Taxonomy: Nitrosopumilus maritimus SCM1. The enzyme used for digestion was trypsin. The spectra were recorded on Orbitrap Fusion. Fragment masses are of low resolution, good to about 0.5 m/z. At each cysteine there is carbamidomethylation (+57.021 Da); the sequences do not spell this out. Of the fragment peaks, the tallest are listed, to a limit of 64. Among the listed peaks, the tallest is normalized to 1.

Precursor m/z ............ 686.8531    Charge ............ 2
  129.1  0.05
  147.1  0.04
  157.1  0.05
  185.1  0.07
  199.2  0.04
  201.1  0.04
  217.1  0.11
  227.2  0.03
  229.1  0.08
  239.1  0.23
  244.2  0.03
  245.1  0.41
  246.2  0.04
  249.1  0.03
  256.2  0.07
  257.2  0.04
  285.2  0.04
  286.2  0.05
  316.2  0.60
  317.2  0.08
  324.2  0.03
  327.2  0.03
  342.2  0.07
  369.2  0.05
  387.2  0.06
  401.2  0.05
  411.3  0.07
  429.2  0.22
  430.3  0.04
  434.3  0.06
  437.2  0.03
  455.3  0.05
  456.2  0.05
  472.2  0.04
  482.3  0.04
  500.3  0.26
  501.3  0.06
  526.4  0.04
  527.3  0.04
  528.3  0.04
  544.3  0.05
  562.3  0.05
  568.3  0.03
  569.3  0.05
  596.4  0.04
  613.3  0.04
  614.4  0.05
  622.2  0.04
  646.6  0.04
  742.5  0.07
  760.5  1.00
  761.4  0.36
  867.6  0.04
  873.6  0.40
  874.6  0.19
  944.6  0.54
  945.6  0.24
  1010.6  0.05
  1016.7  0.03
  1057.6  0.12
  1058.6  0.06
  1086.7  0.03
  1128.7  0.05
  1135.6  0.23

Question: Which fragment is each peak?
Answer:
- y1 +K, 147.1
- y4 +ESA, 434.3
- y5 +Q, 562.3
- y7 +PT, 760.5
- y8 +L, 873.6
- y9 +A, 944.6
- y10 +L, 1057.6
- y11 +A, 1128.7
- b2 +DE, 245.1
- b3 +A, 316.2
- b4 +L, 429.2
- b5 +A, 500.3
- b6 +L, 613.3
- y1-H2O, 129.1
- y5-H2O, 544.3
- y7-H2O, 742.5
- b2-H2O, 227.2
- b4-H2O, 411.3
- b5-H2O, 482.3
- a2, 217.1
- a4, 401.2
- a5, 472.2
- b4 iso1, 430.3
- b5 iso1, 501.3
- y7 iso1, 761.4
- y8 iso1, 874.6
- y9 iso1, 945.6
- y10 iso1, 1058.6

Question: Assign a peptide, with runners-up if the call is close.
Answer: DEALALPTQESAK
Probability correct: 99%

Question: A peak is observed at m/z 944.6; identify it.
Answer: m/z 944.6 = y9; the last 9 residues (ALPTQESAK), charge 1+.

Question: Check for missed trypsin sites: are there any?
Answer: No, none.

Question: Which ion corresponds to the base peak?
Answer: m/z 760.5 = y7; the last 7 residues (PTQESAK), charge 1+.